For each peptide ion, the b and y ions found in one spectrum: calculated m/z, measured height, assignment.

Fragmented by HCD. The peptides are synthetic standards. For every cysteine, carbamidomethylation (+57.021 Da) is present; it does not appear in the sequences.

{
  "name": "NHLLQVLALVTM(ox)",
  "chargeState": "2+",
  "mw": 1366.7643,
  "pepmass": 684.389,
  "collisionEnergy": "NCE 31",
  "mz": [166.053,252.109,267.101,365.193,366.169,409.748,445.266,478.277,606.336,705.404,818.488,889.525,1002.609,1101.678],
  "intensity": [48,18,100,10,12,20,12,9,11,22,25,64,36,10],
  "ion": ["y1","b2","y2","b3","y3","b7^2","b8^2","b4","b5","b6","b7","b8","b9","b10"]
}

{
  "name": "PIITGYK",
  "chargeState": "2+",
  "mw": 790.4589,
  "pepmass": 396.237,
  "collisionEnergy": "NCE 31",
  "mz": [147.113,211.144,310.176,324.228,367.198,425.276,468.245,482.297,581.329,694.413],
  "intensity": [31,45,20,4,37,1,63,4,100,56],
  "ion": ["y1","b2","y2","b3","y3","b4","y4","b5","y5","y6"]
}

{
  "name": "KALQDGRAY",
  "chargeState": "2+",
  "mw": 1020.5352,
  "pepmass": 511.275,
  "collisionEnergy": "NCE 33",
  "mz": [182.081,200.139,253.118,313.223,355.167,385.219,409.219,411.709,420.738,441.282,466.241,556.309,581.268,709.326,822.410,893.448],
  "intensity": [34,17,3,15,2,6,1,4,3,2,81,12,94,72,95,100],
  "ion": ["y1","b2","y2","b3","y6^2","b7^2","y3","y7^2","b8^2","b4","y4","b5","y5","y6","y7","y8"]
}

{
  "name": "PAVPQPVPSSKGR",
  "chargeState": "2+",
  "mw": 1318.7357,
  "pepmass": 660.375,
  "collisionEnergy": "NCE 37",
  "mz": [169.097,175.119,268.166,316.180,365.218,414.240,526.796,576.330,631.352,730.421,827.473,955.532,1052.585,1151.653],
  "intensity": [62,4,16,6,2,4,7,1,33,3,100,5,72,2],
  "ion": ["b2","y1","b3","y6^2","b4","y8^2","y10^2","y11^2","y6","y7","y8","y9","y10","y11"]
}

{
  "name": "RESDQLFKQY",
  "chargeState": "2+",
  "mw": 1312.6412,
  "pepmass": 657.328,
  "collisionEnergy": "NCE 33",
  "mz": [182.081,286.151,308.638,310.140,365.180,373.183,438.235,488.210,502.762,566.791,585.303,616.269,729.353,876.421,1004.516],
  "intensity": [7,2,3,19,2,2,19,44,2,62,4,36,65,100,93],
  "ion": ["y1","b2","b5^2","y2","b6^2","b3","y3","b4","b8^2","b9^2","y4","b5","b6","b7","b8"]
}

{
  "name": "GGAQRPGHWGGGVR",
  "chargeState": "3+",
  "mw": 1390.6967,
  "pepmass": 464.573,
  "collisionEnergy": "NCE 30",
  "mz": [115.050,175.119,186.087,316.169,331.209,381.194,384.699,388.230,413.209,445.252,461.736,470.247,474.233,502.744,539.786,559.766,567.300,603.816,609.300,624.321,631.331,639.334,667.845,761.380,825.411,922.464],
  "intensity": [4,12,4,4,2,28,8,13,3,100,9,11,12,6,14,5,2,23,2,15,69,16,3,43,2,4],
  "ion": ["b2","y1","b3","y6^2","y3","b8^2","y7^2","y4","y8^2","y5","y9^2","b5","b9^2","b10^2","y10^2","b12^2","b6","y11^2","b13^2","b7","y6","y12^2","y13^2","b8","y8","y9"]
}

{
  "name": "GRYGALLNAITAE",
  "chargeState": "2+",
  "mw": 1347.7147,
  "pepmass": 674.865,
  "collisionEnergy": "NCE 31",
  "mz": [148.060,219.098,320.145,366.214,423.235,458.754,505.252,515.296,565.819,618.336,731.420,845.463,916.500,1029.584,1130.632,1201.669],
  "intensity": [50,51,25,8,26,60,9,5,27,25,29,36,100,69,25,5],
  "ion": ["y1","y2","y3","b7^2","b8^2","b9^2","b5","b10^2","b11^2","b6","b7","b8","b9","b10","b11","b12"]
}

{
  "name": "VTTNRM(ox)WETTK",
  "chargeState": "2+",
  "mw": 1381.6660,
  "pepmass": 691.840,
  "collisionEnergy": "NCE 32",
  "mz": [147.113,201.123,248.160,349.208,453.219,478.251,517.740,541.258,568.264,572.315,591.782,642.306,664.330,719.350,811.365,905.430,1034.472,1135.520,1182.557,1236.568],
  "intensity": [94,39,100,86,4,18,11,9,8,17,19,40,15,14,5,18,61,26,13,20],
  "ion": ["y1","b2","y2","y3","b7^2","y4","b8^2","y8^2","b9^2","b5","y9^2","y10^2","y5","b6","y6","b7","b8","b9","y9","b10"]
}

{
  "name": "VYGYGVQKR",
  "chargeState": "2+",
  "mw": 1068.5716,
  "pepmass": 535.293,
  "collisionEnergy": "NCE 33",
  "mz": [175.119,263.139,320.160,375.716,404.227,431.272,485.759,530.341,587.362,750.426,807.447,970.510],
  "intensity": [16,12,12,10,17,6,38,4,35,13,100,18],
  "ion": ["y1","b2","b3","y6^2","y7^2","y3","y8^2","y4","y5","y6","y7","y8"]
}

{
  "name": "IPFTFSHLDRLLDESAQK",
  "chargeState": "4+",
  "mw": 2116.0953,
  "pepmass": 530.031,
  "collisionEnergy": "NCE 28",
  "mz": [147.113,211.144,275.171,433.241,443.243,475.588,504.599,530.293,553.621,562.283,587.304,587.807,607.819,636.327,644.349,668.678,677.310,712.878,756.394,829.928,830.420,880.452,886.454,953.987],
  "intensity": [6,4,1,2,1,3,2,41,6,5,20,4,1,46,10,100,3,6,9,13,14,22,1,9],
  "ion": ["y1","b2","y2","y4","b11^3","y12^3","y13^3","y9^2","y14^3","y5","y15^3","y10^2","b10^2","y16^3","y11^2","y17^3","y6","y12^2","y13^2","y14^2","b7","y15^2","b15^2","y16^2"]
}

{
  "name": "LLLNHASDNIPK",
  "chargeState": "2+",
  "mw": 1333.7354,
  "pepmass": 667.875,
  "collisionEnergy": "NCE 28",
  "mz": [147.113,227.175,244.166,340.259,357.250,441.227,454.302,471.293,489.754,498.249,554.791,586.320,591.361,611.333,662.398,673.352,744.389,749.430,864.457,881.448,978.500,995.490,1091.584,1108.575],
  "intensity": [5,19,100,5,2,9,2,10,5,14,26,2,9,10,9,9,17,2,9,17,24,14,48,9],
  "ion": ["y1","b2","y2","b3","y3","y8^2","b4","y4","b9^2","y9^2","y10^2","y5","b5","y11^2","b6","y6","y7","b7","b8","y8","b9","y9","b10","y10"]
}

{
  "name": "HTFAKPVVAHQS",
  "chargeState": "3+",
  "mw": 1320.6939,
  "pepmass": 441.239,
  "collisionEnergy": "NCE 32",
  "mz": [106.050,234.108,239.114,341.687,369.201,371.167,386.182,442.204,457.219,541.273,585.314,640.341,737.394,951.541],
  "intensity": [29,27,100,17,19,53,38,31,64,45,34,25,45,18],
  "ion": ["y1","y2","b2","b6^2","y7^2","y3","b3","y4","b4","y5","b5","y6","y7","b9"]
}

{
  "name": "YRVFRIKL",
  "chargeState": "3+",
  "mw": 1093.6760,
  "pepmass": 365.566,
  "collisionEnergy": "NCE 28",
  "mz": [132.102,260.197,320.172,361.708,388.263,418.250,419.240,466.314,482.298,529.382,566.309,676.450,775.519],
  "intensity": [27,4,9,66,1,16,7,2,100,2,4,2,1],
  "ion": ["y1","y2","b2","b5^2","y6^2","b6^2","b3","y7^2","b7^2","y4","b4","y5","y6"]
}

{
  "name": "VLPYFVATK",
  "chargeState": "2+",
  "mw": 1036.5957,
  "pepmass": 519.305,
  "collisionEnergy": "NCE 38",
  "mz": [147.113,213.160,248.160,319.198,413.229,418.266,565.334,728.398,825.451],
  "intensity": [51,27,49,65,36,45,100,83,63],
  "ion": ["y1","b2","y2","y3","y7^2","y4","y5","y6","y7"]
}